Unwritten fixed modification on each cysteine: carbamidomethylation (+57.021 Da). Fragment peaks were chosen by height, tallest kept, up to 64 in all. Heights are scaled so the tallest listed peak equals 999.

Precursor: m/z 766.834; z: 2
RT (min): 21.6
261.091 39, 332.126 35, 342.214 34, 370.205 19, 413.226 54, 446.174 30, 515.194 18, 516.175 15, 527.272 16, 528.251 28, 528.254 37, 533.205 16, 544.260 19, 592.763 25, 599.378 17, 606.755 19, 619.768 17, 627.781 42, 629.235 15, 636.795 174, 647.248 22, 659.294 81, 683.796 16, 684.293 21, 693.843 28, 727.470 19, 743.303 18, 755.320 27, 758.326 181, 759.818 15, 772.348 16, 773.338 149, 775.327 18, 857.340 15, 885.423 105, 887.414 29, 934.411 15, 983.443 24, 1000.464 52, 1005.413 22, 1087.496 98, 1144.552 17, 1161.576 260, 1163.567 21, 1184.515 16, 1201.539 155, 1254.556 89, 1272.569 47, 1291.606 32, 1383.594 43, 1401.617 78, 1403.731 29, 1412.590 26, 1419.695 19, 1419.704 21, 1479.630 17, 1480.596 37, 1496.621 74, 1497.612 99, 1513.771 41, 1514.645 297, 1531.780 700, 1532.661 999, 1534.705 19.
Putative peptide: MEANSNLNMN(deam)HTR (prob. 99%)
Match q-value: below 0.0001; Order not fixed by the main ion series: H11-R13
Ions assigned:
1532.661 → p
758.326 → p-NH3++
636.795 → y11++
1201.539 → y10
773.338 → y6
1087.496 → y9
1254.556 → y11-H2O
659.294 → y5
1401.617 → y12
413.226 → y3
1000.464 → y8
1272.569 → y11
1383.594 → y12-H2O
627.781 → y11-H2O++
261.091 → b2
332.126 → b3
446.174 → b4
528.251 → y4
755.320 → y6-H2O
592.763 → y10-NH3++
983.443 → y8-NH3
1005.413 → b9
647.248 → b6
544.260 → y9++
515.194 → b5-H2O
743.303 → b7-NH3
533.205 → b5
1184.515 → y10-NH3
857.340 → b8-NH3
516.175 → b5-NH3
629.235 → b6-H2O

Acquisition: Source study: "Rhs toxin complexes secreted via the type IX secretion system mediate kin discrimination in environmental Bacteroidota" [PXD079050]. The analysed material came from Chryseobacterium nematophagum. Sample details: material: culture supernatant (secreted proteins); genotype: wild type; time: overnight culture; extract: TCA precipitation. The proteins were cleaved with trypsin. What were the spectra measured on? timsTOF HT.